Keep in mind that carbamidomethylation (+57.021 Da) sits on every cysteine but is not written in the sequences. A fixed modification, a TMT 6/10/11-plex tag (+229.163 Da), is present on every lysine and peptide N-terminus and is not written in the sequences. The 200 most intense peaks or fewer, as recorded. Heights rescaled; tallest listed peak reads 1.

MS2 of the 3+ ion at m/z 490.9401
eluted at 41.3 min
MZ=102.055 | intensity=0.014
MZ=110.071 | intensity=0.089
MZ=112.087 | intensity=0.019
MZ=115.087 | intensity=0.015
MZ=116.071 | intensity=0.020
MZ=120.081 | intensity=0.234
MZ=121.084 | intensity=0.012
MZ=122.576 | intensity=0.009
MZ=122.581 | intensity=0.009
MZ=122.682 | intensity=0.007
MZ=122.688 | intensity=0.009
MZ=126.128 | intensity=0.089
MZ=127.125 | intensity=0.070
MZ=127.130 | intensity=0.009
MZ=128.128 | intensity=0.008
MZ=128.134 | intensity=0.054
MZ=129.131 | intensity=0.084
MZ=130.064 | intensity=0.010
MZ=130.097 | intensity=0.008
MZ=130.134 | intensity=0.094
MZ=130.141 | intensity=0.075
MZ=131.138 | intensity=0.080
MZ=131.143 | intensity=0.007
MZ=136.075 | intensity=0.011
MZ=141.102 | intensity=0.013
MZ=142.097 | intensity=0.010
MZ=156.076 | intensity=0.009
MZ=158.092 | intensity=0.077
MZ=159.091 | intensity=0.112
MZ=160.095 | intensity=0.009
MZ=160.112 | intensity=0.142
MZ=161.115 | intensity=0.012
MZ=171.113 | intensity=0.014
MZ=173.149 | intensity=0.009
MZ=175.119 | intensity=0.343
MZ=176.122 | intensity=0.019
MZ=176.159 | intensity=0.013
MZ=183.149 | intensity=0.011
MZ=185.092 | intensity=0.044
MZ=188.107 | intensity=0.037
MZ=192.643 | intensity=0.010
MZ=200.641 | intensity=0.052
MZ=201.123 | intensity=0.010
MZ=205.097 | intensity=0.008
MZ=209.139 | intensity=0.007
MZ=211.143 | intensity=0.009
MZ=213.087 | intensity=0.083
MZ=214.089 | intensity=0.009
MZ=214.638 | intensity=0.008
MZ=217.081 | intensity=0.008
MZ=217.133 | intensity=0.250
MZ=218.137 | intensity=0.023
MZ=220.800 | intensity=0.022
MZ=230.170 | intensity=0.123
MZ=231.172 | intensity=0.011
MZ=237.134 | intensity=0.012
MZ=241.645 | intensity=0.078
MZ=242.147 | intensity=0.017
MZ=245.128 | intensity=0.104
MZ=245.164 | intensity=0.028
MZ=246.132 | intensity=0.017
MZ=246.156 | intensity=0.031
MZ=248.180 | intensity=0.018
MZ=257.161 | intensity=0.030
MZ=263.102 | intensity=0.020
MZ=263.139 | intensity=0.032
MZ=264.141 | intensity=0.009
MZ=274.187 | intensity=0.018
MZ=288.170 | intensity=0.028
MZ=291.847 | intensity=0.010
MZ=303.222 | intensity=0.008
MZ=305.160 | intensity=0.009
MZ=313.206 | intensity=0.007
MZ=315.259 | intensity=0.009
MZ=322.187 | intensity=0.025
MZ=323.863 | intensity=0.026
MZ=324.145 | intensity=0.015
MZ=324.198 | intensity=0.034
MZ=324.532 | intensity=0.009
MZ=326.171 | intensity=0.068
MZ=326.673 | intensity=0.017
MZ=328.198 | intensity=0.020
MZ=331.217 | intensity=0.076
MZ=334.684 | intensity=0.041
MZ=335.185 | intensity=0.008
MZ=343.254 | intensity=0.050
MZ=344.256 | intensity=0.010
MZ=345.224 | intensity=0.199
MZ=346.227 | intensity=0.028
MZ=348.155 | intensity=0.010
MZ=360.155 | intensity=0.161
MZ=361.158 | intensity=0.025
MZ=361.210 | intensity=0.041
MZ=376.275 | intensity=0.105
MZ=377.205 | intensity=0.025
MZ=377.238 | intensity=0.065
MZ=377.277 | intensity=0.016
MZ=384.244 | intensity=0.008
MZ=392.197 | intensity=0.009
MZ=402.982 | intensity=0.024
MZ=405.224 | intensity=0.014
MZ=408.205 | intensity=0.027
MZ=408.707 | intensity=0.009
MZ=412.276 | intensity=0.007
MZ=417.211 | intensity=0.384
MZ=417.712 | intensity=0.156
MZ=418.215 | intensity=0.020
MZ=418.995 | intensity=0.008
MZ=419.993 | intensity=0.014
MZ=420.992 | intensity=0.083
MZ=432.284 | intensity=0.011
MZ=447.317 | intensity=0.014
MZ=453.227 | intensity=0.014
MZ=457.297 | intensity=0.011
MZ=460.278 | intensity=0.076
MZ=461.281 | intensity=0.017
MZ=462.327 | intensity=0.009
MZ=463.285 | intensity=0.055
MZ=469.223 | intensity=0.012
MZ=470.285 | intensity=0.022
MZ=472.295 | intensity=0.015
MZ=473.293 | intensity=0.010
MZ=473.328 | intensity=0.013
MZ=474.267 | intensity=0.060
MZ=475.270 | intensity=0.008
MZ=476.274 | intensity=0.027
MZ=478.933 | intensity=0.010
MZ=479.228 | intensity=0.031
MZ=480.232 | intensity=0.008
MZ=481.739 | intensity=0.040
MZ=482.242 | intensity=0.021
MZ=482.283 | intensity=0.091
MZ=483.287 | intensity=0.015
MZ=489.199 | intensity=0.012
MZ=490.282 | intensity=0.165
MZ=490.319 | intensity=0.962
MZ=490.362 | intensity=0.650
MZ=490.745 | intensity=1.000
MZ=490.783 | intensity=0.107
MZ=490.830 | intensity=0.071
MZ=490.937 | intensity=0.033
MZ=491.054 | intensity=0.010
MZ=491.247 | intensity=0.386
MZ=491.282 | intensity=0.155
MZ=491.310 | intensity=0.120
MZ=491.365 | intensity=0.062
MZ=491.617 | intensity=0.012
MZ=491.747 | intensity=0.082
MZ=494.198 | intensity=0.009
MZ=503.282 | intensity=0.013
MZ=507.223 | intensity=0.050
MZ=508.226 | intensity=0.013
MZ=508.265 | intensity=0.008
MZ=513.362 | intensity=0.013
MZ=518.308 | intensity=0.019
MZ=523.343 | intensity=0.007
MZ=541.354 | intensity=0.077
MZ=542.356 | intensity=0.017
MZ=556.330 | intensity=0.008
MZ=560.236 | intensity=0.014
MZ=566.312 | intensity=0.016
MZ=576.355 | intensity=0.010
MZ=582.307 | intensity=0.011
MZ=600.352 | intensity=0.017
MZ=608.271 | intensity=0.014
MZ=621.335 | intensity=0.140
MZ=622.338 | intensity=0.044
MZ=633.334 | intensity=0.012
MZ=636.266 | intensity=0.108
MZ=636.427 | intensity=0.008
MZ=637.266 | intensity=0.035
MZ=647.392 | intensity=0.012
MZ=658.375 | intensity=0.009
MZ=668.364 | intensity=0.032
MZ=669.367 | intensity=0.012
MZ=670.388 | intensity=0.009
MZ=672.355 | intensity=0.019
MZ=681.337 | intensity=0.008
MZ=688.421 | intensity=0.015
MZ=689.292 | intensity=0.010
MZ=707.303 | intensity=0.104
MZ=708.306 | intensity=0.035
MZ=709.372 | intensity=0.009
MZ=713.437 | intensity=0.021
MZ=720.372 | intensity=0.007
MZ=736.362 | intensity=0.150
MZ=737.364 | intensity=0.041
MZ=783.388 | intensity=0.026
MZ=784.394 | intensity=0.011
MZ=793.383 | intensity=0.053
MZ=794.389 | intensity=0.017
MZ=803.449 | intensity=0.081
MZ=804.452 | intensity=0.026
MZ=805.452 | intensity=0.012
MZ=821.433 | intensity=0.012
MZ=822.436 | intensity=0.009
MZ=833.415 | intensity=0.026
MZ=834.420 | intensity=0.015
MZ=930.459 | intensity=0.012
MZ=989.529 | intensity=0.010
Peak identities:
m/z 175.119: y1
m/z 246.156: y2
m/z 345.224: y3
m/z 482.283: y4
m/z 241.645: y4 2+
m/z 668.364: y5
m/z 334.684: y5 2+
m/z 783.388: y6
m/z 392.197: y6 2+
m/z 930.459: y7
m/z 331.217: b1
m/z 541.354: b3
m/z 688.421: b4
m/z 803.449: b5
m/z 989.529: b6
m/z 158.092: y1-NH3
m/z 328.198: y3-NH3
m/z 326.171: y5-NH3 2+
m/z 523.343: b3-H2O
m/z 303.222: a1
m/z 513.362: a3
m/z 490.937: prec 3+
m/z 110.071: imm. H
m/z 112.087: imm. R-NH3
m/z 120.081: imm. F
m/z 159.091: imm. W
m/z 230.170: tag ion
m/z 126.128: tag reporter
m/z 127.125: tag reporter
m/z 127.130: tag reporter
m/z 128.128: tag reporter
m/z 128.134: tag reporter
m/z 129.131: tag reporter
m/z 130.134: tag reporter
m/z 130.141: tag reporter
m/z 131.138: tag reporter
m/z 131.143: tag reporter
m/z 121.084: imm. F M+1
m/z 160.095: imm. W M+1
m/z 176.122: y1 M+1
m/z 231.172: tag ion M+1
m/z 242.147: y4 2+ M+1
m/z 326.673: y5-NH3 2+ M+1
m/z 335.185: y5 2+ M+1
m/z 346.227: y3 M+1
m/z 483.287: y4 M+1
m/z 542.356: b3 M+1
m/z 669.367: y5 M+1
m/z 784.394: y6 M+1
m/z 804.452: b5 M+1
m/z 805.452: b5 M+2
Candidate: TPLFDWHVAR
Assignment confidence: high
Chemical formula: C67[13C]4H104N17[15N]O16 | Precursor error: +0.2 ppm | Backbone bonds with an ion: 8 of 9 | Protein match: aminomethyltransferase (gcvT, A0A6P1ZJM9) | Location: 7-16 | Protein's organism: Oceanidesulfovibrio marinus | Measured neutral mass: 1469.798 Da | Order not shown by the fragments: P2-L3

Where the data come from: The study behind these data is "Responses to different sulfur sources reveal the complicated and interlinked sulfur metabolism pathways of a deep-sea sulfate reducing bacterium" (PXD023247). The specimen is from Oceanidesulfovibrio marinus. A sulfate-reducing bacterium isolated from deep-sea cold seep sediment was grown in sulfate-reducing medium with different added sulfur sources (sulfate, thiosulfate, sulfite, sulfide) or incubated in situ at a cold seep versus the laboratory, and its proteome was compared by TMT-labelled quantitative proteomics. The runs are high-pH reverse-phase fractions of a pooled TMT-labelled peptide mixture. Recorded for this sample: run type: fraction series; strain: CS1; material: cells. The digesting enzyme was trypsin. Acquisition: HCD on Q Exactive Plus.